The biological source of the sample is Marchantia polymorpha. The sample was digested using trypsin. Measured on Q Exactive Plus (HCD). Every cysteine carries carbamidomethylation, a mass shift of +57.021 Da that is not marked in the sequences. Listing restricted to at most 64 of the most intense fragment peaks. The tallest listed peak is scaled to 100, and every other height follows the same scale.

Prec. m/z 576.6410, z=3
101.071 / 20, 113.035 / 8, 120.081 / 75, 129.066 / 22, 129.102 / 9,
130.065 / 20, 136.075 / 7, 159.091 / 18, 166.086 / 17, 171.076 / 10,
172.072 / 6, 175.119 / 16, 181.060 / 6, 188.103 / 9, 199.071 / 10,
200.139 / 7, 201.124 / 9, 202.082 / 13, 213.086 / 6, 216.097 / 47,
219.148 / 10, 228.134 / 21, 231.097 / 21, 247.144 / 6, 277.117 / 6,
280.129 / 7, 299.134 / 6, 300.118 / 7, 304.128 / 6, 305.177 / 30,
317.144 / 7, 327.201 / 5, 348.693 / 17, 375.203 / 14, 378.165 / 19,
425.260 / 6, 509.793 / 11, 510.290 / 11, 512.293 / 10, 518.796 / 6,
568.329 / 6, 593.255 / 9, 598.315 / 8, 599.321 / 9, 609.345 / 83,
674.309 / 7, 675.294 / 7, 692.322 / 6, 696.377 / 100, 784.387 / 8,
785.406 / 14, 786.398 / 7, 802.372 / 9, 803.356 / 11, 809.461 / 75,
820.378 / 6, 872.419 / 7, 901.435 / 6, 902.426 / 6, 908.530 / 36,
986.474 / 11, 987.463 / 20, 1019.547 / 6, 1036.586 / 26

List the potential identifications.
{"TNTEFVQVLSPSHLR": "99%"}

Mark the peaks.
{"y1": 175.119, "y3": 425.260, "y4": 512.293, "y5": 609.345, "y5^2": 305.177, "y6": 696.377, "y6^2": 348.693, "y7": 809.461, "y8": 908.530, "y9": 1036.586, "y9^2": 518.796, "y10^2": 568.329, "b2": 216.097, "b3": 317.144, "b5": 593.255, "b6": 692.322, "b7": 820.378, "y9-H2O^2": 509.793, "b2-NH3": 199.071, "b3-H2O": 299.134, "b3-NH3": 300.118, "b6-H2O": 674.309, "b6-NH3": 675.294, "b7-H2O": 802.372, "b7-NH3": 803.356, "b8-H2O": 901.435, "b8-NH3": 902.426, "a2": 188.103, "internal-VQ-CO": 200.139, "internal-LS": 201.124, "internal-TE-H2O": 213.086, "internal-FV-CO": 219.148, "internal-VQ": 228.134, "internal-TE": 231.097, "internal-FV": 247.144, "internal-EF": 277.117, "internal-VQV": 327.201, "internal-FVQ": 375.203, "internal-TEF": 378.165, "immonium Q": 101.071, "immonium F": 120.081}

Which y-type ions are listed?
y1, y3, y4, y5, y6, y7, y8, y9 and y10.

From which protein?
diaminopimelate epimerase (Mp_1g18610, A0AAF6ARM0), residues 291 to 305; it is shared, with other genes numbering 1.

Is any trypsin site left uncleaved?
No site was missed.